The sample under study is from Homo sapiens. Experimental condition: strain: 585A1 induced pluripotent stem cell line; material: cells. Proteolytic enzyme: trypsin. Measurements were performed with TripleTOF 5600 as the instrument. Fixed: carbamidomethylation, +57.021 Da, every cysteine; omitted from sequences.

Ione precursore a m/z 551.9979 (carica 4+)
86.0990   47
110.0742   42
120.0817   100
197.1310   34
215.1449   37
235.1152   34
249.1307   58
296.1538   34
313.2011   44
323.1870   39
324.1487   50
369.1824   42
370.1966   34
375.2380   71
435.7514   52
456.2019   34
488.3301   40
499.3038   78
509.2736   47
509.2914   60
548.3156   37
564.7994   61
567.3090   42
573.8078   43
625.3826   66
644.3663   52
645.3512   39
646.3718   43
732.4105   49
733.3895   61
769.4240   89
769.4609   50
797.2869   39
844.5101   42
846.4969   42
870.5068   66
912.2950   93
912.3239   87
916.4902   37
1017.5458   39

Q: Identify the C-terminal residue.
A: It is arginine (R).

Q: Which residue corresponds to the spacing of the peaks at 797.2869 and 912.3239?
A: A gap of 115.0370 fits aspartate (D), residue mass 115.0269.

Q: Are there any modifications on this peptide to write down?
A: None.

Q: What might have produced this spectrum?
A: HWDQDDDFEFTGSHLTVR (99%)

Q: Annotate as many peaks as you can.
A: 86.10 [immonium L/I], 110.07 [immonium H], 120.08 [immonium F], 296.15 [a2], 313.20 [y5(2+)], 324.15 [b2], 375.24 [y3], 435.75 [y8(2+)], 488.33 [y4], 509.27 [y9(2+)], 564.80 [y10-H2O(2+)], 573.81 [y10(2+)], 625.38 [y5], 769.42 [y7], 797.29 [b6], 912.32 [b7], 1017.55 [y9]

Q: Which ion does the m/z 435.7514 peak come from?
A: The annotation at m/z 435.7514 is y8(2+), which stands for the last 8 residues (TGSHLTVR), charge 2+.

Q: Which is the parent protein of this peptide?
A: Lysine-specific histone demethylase 1A (KDM1A, O60341), residues 551 to 568.

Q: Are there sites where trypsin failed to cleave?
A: The peptide contains none.

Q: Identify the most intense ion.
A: For m/z 120.0817, the assignment is immonium F: the immonium ion of phenylalanine.